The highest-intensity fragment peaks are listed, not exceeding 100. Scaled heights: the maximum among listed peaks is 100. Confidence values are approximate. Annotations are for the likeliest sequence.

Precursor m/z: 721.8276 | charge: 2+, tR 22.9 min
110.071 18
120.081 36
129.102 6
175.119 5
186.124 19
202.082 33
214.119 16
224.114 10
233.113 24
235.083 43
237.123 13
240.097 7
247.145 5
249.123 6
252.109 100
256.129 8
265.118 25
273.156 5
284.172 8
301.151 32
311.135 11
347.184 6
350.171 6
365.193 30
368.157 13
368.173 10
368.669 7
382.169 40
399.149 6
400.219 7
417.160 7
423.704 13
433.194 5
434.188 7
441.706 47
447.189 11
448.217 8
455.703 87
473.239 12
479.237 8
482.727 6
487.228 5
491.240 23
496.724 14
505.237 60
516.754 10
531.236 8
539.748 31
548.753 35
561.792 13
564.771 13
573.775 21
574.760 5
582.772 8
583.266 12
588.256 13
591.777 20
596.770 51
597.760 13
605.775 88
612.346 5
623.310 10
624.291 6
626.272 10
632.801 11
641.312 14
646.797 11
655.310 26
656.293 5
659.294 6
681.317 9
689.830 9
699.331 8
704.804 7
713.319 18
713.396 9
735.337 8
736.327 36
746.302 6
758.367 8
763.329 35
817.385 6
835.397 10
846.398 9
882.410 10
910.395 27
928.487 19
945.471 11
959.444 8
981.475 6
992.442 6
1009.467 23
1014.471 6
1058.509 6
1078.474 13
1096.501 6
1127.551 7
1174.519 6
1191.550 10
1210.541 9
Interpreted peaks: {"233.113": "y2 +VD", "434.188": "y4 +SN", "817.385": "y7 +HFV", "1191.550": "y10 +LNM[Oxidation]", "252.109": "b2 +NH", "365.193": "b3 +L", "479.237": "b4 +N", "626.272": "b5 +M[Oxidation]", "763.329": "b6 +H", "382.169": "b6++", "910.395": "b7 +F", "455.703": "b7++", "1009.467": "b8 +V", "505.237": "b8++", "1096.501": "b9 +S", "548.753": "b9++", "1210.541": "b10 +N", "605.775": "b10++", "655.310": "b11++ +V", "417.160": "y4-NH3", "1014.471": "y9-CH4SO", "1127.551": "y10-CH4SO", "1174.519": "y10-NH3", "656.293": "y11-NH3++", "235.083": "b2-NH3", "347.184": "b3-H2O", "699.331": "b6-CH4SO", "746.302": "b6-NH3", "846.398": "b7-CH4SO", "447.189": "b7-NH3++", "945.471": "b8-CH4SO", "992.442": "b8-NH3", "496.724": "b8-NH3++", "539.748": "b9-H2O++", "596.770": "b10-H2O++", "646.797": "b11-NH3++", "224.114": "a2", "735.337": "a6", "981.475": "a8", "689.830": "p-CH4SO++", "713.319": "p-NH3++", "186.124": "internal NV-CO", "202.082": "internal SN", "214.119": "internal NV", "247.145": "internal FV", "301.151": "internal VSN", "400.219": "internal VSNV", "448.217": "internal FVSN", "531.236": "internal M[Oxidation]HFV", "110.071": "immonium H", "120.081": "immonium F"}
Call: NHLNM[Oxidation]HFVSNVD (prob. 0.99)
Modifications: oxidation on M5
Elemental formula: C61H91N19O20S
Precursor mass error: -0.1 ppm
Share of listed intensity explained: 66%
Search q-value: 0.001
Neutral mass: 1441.641 Da
Order not shown by the fragments: N1-H2

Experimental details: The peptides result from digestion with trypsin. MS instrument: Orbitrap Exploris 480 | fragmentation: HCD.